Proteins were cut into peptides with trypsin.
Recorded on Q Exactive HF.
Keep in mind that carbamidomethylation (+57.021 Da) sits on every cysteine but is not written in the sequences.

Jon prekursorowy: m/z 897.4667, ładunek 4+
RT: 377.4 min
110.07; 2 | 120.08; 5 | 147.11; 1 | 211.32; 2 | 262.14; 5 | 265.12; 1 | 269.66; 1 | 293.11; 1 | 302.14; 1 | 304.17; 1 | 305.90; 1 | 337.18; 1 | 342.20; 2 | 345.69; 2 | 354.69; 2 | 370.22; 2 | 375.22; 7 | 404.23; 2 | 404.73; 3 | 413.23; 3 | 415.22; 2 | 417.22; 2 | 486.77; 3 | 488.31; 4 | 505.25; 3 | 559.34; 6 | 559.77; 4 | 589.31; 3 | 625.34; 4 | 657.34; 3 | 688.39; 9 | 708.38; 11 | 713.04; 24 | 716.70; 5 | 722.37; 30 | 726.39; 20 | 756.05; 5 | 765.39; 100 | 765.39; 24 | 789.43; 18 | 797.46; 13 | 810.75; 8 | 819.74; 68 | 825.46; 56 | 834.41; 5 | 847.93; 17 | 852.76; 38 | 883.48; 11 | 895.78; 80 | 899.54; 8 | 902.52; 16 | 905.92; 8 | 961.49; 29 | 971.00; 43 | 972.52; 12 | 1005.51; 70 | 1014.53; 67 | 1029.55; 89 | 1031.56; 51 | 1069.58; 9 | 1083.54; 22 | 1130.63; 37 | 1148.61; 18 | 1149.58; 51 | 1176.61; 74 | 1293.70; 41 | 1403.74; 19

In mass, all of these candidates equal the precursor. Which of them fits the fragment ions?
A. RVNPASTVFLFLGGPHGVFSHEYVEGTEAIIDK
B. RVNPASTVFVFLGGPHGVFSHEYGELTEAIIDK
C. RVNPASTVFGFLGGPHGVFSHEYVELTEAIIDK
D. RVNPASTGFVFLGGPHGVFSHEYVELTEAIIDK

The peptide is RVNPASTVFGFLGGPHGVFSHEYVELTEAIIDK (C). A count of matched b and y ions gives 15 for A, 19 for B, 31 for C and 27 for D.

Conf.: confident
Ions assigned: 110.07 -> imm. H | 120.08 -> imm. F | 147.11 -> y1 | 262.14 -> y2 | 265.12 -> internal EY-28 | 269.66 -> b5^2 | 293.11 -> internal EY | 304.17 -> b6-18^2 | 342.20 -> internal VEL | 354.69 -> b7-18^2 | 370.22 -> b3 | 375.22 -> y3 | 404.23 -> b8-18^2 | 413.23 -> b8^2 | 415.22 -> internal LTEA | 486.77 -> b9^2 | 488.31 -> y4 | 559.34 -> y5 | 625.34 -> b6 | 688.39 -> y6 | 708.38 -> b7-18 | 722.37 -> b21^3 | 726.39 -> b7 | 765.39 -> b22^3 | 789.43 -> y7 | 797.46 -> a8 | 819.74 -> b23^3 | 825.46 -> b8 | 847.93 -> b17^2 | 852.76 -> b24^3 | 895.78 -> b25^3 | 902.52 -> y8 | 971.00 -> b19^2 | 972.52 -> b9 | 1005.51 -> b20-18^2 | 1014.53 -> b20^2 | 1029.55 -> b10 | 1031.56 -> y9 | 1083.54 -> y19-18^2 | 1130.63 -> y10 | 1149.58 -> y21^2 | 1176.61 -> b11 | 1293.70 -> y11 | 1403.74 -> b14